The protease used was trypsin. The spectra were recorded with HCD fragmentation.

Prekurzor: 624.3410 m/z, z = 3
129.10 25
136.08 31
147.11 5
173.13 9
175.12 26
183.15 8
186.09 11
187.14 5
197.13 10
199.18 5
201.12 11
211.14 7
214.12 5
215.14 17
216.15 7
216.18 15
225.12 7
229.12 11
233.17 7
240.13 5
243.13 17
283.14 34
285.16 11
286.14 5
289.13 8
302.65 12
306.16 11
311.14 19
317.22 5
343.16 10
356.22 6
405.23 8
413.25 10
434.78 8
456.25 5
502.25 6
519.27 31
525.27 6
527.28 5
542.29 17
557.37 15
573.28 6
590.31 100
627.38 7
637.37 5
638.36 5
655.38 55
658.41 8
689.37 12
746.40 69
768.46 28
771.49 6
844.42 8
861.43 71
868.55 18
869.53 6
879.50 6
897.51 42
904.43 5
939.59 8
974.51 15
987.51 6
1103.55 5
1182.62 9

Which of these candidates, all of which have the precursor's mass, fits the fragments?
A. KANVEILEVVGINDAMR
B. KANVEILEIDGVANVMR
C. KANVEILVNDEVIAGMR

(B)
Tally of matched b and y ions: 9 for A, 16 for B and 7 for C.

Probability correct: 99%
Annotated peaks: 590.31 [y_5], 861.43 [y_8], 746.40 [y_7], 655.38 [b_6], 897.51 [b_8], 519.27 [y_4], 768.46 [b_7], 175.12 [y_1], 542.29 [b_5], 215.14 [internal-EI-CO], 243.13 [internal-EI], 974.51 [y_9], 689.37 [y_6], 201.12 [internal-VE-CO], 285.16 [internal-ANV], 229.12 [internal-VE], 186.09 [internal-AN], 306.16 [y_2], 343.16 [internal-NVE], 413.25 [b_4], 1182.62 [b_11], 289.13 [y_2-NH3], 405.23 [y_3], 627.38 [a_6], 225.12 [internal-EI-H2O], 525.27 [b_5-NH3], 573.28 [y_5-NH3], 356.22 [internal-EIL], 502.25 [y_4-NH3], 879.50 [b_8-H2O], 214.12 [internal-NV], 286.14 [internal-IDG], 1103.55 [y_10], 638.36 [b_6-NH3], 456.25 [internal-NVEI], 637.37 [b_6-H2O]